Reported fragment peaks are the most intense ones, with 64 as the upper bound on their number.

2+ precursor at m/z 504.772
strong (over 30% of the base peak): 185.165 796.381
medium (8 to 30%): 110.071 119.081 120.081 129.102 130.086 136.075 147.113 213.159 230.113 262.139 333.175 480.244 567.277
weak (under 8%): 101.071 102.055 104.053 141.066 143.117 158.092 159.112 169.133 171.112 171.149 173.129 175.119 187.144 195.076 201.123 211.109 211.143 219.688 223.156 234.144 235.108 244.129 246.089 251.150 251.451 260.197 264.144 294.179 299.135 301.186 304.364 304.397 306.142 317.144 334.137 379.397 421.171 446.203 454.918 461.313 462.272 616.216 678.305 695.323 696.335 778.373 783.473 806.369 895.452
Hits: {"LVTQSFADK": "99%"}
Formula: C45H73N11O15
Matched intensity: 74%
Backbone bonds with an ion: 7 of 8
Protein: Acetylornithine transaminase (PCOR1329_LOCUS79499, A0ABN9XTD4)
Location: 191-199
Residues whose order the peaks leave open: T3-Q4
Ion assignments: 147.11 = y1 | 262.14 = y2 | 333.18 = y3 | 480.24 = y4 | 567.28 = y5 | 796.38 = y7 | 895.45 = y8 | 213.16 = b2 | 129.10 = y1-H2O | 130.09 = y1-NH3 | 244.13 = y2-H2O | 678.31 = y6-NH3 | 778.37 = y7-H2O | 185.17 = a2 | 173.13 = VT-CO internal | 201.12 = VT internal | 230.11 = TQ internal | 235.11 = SF internal | 299.14 = TQS-H2O internal | 306.14 = SFA internal | 317.14 = TQS internal | 334.14 = FAD internal | 421.17 = SFAD internal | 101.07 = Imm-Q | 120.08 = Imm-F

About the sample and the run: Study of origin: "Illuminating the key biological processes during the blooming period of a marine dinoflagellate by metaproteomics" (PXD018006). The material is from Prorocentrum donghaiense. Recorded for this sample: material: cells (field phytoplankton); setting: coastal sea, dinoflagellate bloom area; extract: tryptic peptides, high-pH reversed-phase fraction. Proteolysis: trypsin. Measured on Q Exactive HF (HCD).